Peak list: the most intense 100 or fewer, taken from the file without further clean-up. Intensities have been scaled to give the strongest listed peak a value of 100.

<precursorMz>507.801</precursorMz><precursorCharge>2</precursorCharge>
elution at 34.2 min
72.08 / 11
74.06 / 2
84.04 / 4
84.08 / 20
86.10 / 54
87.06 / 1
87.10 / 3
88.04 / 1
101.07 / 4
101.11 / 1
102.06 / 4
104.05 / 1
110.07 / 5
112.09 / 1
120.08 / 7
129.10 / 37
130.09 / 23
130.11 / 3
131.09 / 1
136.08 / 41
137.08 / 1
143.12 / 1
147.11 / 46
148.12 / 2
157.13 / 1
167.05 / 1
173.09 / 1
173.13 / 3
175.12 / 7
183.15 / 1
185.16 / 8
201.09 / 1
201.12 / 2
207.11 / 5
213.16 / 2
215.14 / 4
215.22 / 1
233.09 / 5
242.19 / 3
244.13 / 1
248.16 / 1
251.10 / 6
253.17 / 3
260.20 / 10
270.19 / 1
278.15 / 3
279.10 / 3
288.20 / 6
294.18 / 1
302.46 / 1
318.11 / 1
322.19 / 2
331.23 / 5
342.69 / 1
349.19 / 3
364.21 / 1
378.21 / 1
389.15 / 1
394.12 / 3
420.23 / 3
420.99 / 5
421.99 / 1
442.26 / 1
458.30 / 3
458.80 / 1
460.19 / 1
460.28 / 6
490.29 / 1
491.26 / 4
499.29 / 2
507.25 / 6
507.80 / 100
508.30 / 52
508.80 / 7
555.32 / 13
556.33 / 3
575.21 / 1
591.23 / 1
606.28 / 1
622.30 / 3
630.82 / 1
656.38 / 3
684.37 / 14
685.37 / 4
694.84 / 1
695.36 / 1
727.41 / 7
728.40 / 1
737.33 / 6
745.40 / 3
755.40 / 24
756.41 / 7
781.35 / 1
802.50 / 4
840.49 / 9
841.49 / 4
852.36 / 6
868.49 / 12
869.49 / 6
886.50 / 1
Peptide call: LRGLDEALK
Confidence: 99%
Next best: none
Mods: none
Matched intensity: 70%
Bonds covered: 5 of 8
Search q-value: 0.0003
Protein match: MICOS complex subunit MIC60 (100123668, A0A7M7LUE4)
Organism: Nasonia vitripennis
Measured neutral mass: 1013.587 Da
Marked peaks:
507.80 precursor 2+
86.10 L/I immonium
508.30 precursor 2+ iso1
147.11 y1
129.10 y1-H2O
755.40 b7
130.09 y1-NH3
84.08 K-NH3 immonium
684.37 b6
555.32 b5
868.49 b8
260.20 y2
840.49 a8
756.41 b7 iso1
508.80 precursor 2+ iso2
727.41 a7
869.49 b8 iso1
460.28 y4
331.23 y3
841.49 a8 iso1
685.37 b6 iso1
102.06 E immonium
84.04 E-H2O immonium
556.33 b5 iso1
87.10 L/I immonium iso1
130.11 y1-H2O iso1
745.40 y7
242.19 y2-H2O
253.17 b2-NH3
148.12 y1 iso1
88.04 D immonium
270.19 b2
378.21 b7 2+
201.09 EA internal
101.11 K immonium
112.09 R-NH3 immonium
173.09 EA-CO internal
442.26 y4-H2O
131.09 y1-NH3 iso1
342.69 b6 2+

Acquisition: Source species: Nasonia vitripennis. The proteins underwent trypsin digestion. Recorded on Q Exactive HF.